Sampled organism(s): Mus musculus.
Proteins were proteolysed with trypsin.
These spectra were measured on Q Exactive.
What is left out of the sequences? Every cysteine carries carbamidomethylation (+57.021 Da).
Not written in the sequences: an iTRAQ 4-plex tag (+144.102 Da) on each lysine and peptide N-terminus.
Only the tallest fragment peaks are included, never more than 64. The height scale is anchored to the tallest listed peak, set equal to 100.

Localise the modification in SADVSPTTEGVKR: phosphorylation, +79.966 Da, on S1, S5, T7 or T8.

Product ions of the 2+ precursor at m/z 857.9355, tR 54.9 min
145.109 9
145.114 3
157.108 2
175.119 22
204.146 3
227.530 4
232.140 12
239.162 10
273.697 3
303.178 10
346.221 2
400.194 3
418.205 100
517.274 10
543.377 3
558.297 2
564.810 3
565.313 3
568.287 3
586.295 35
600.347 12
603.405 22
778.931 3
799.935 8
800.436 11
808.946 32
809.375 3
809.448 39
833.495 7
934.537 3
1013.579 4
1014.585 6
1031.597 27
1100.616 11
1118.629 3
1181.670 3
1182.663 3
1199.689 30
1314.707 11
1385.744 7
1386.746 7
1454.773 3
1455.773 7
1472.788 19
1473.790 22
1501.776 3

On the basis of y7 at 934.537 and y8 at 1031.597, the site that fits is S5, not T7. A fit to y6 at 833.495, y7 at 934.537 and y8 at 1031.597 is obtained with S5 and not with T8. With the modification on S5 there is a fit to b1 at 232.140, b2 at 303.178 and b3 at 418.205; with it on S1 there is not. The site of modification is S5; the peptide is SADVS[Phospho]PTTEGVKR.

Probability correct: 99%
Fragment annotation:
whole tag	145.109
y1-H2O	157.108
y1	175.119
a1	204.146
b1	232.140
b2	303.178
b3-H2O	400.194
b3	418.205
b4	517.274
b5-H3PO4	586.295
y10-H3PO4 2+	600.347
y4	603.405
precursor-H3PO4 2+	808.946
precursor-H3PO4 2+ M+1	809.448
y6	833.495
y7	934.537
y8-H2O	1013.579
y8	1031.597
y9-H3PO4	1100.616
y10-H3PO4	1199.689
y11-H3PO4	1314.707
y12-H3PO4	1385.744
y12-H3PO4 M+1	1386.746